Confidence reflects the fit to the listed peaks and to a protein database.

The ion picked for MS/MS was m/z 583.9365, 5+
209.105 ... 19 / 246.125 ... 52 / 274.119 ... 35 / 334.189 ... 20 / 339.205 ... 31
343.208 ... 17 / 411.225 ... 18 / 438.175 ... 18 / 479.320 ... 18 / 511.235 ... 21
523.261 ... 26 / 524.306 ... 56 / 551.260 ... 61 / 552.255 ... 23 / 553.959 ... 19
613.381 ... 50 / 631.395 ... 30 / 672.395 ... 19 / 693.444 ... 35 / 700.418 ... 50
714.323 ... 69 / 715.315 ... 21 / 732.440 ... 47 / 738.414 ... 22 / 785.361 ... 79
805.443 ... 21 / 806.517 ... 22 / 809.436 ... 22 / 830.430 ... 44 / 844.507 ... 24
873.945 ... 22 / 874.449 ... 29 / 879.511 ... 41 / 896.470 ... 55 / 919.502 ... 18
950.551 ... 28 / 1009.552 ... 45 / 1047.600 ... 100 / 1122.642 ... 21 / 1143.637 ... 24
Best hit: KKPVFQPVHPIQPIQMPAFTTVQRK
Confidence in the match: 0.90
Modifications: none
Elemental formula: C136H219N37O32S
Theoretical neutral mass: 2914.6368 Da
Mass error: +3.2 ppm
Explained intensity: 34%
Cleavages seen: 6 of 24
From protein: CCR4-NOT transcription complex subunit 10 (CNOT10, Q9H9A5)
Taxon: Homo sapiens
Peaks accounted for:
631.395: y(5)
732.440: y(6)
879.511: y(7)
950.551: y(8)
1047.600: y(9)
524.306: y(9)++
700.418: b(12)++
613.381: y(5)-H2O
919.502: y(16)-NH3++
334.189: internal PVH
339.205: internal PIQ

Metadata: In terms of species, the sample is from Homo sapiens. Experimental condition: material: cultured colon cancer cells; method: Q Exactive LC-MS/MS. Enzymatic digestion was performed using trypsin. How were the ions fragmented? By HCD.